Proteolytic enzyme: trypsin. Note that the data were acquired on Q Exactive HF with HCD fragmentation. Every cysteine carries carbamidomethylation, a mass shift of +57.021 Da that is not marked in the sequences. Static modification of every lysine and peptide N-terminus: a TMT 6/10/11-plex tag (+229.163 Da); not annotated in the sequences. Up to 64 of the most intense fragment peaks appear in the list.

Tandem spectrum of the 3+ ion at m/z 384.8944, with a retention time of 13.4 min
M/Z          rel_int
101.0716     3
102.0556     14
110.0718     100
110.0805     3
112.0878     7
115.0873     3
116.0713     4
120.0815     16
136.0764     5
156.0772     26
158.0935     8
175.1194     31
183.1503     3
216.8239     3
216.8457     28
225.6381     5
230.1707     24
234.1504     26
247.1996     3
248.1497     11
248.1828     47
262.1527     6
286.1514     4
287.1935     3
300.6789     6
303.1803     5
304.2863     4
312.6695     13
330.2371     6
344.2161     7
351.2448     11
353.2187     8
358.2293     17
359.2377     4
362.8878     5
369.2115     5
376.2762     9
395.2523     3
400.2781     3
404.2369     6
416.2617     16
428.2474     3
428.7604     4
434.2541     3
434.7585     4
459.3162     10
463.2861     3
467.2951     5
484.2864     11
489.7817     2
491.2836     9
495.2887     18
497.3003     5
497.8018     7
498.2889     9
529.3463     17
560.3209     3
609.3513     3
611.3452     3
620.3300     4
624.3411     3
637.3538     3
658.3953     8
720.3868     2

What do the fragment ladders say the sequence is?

In neutral form, the 3+ precursor at m/z 384.8944 has a mass of 1151.661 Da.

y series read C-terminus first; origin at water plus a proton (19.018):
y1 175.1194: +156.1016 = R
y2 303.1803: +128.0609 = Q
y3 416.2617: +113.0814 = L/I
y4 529.3463: +113.0846 = L/I
y5 658.3953: +129.0490 = E
Last y -> MH+ (whole peptide): 494.27 = tentatively H + Q, after taking off the terminal +229.16, order unknown

The b ladder begins at 1.007 (a proton) and is read from the N-terminus:
b1 358.2293: +357.2220 = Q with the terminal +229.16
b2 495.2887: +137.0594 = H

The spectrum matches QHELLQR, whose calculated mass is 1151.661 Da. The steps do not tell L from I, so the letters chosen there are not shown by the ladders.

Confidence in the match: confident, 99%
Ion assignments: [(175.1194, "y1"), (303.1803, "y2"), (416.2617, "y3"), (529.3463, "y4"), (658.3953, "y5"), (358.2293, "b1"), (495.2887, "b2"), (248.1497, "b2++"), (312.6695, "b3++"), (369.2115, "b4++"), (489.7817, "b6++"), (158.0935, "y1-NH3"), (286.1514, "y2-NH3"), (720.3868, "b4-NH3"), (330.2371, "a1"), (467.2951, "a2"), (101.0716, "imm. Q"), (102.0556, "imm. E"), (110.0718, "imm. H"), (112.0878, "imm. R-NH3"), (230.1707, "intact tag")]